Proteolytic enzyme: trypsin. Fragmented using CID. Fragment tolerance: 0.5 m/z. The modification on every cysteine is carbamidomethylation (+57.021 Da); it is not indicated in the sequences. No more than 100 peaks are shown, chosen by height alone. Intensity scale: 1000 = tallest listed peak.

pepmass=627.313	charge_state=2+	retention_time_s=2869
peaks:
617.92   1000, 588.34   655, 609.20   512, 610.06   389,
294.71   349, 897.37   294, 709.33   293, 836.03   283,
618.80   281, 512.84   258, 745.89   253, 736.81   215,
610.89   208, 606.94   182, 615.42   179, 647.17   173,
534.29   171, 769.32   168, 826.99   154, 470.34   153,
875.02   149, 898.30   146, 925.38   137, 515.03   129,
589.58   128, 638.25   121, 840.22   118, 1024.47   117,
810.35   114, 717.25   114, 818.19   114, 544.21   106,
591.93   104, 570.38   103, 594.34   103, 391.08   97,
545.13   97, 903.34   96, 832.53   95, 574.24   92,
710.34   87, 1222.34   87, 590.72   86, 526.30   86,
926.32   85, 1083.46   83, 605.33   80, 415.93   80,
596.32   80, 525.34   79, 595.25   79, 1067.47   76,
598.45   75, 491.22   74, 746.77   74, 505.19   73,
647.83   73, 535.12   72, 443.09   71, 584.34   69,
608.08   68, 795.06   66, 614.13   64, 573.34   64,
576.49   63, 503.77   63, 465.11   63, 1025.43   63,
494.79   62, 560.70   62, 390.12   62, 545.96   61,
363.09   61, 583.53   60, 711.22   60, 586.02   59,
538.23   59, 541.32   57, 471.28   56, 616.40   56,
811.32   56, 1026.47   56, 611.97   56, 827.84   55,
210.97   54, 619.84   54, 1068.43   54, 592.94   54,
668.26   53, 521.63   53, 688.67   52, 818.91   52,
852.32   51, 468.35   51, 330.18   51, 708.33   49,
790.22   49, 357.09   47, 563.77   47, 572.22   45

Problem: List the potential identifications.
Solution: SVGLGATCDFVK
Confidence: 98%

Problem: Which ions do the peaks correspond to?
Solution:
- b(4), 357.09
- y(4)-NH3, 491.22
- y(10)²⁺, 534.29
- p-H2O²⁺, 617.92
- y(5), 668.26
- y(6), 769.32
- y(7), 840.22
- y(8), 897.37
- y(8) M+1, 898.30
- y(10), 1067.47
- y(10) M+1, 1068.43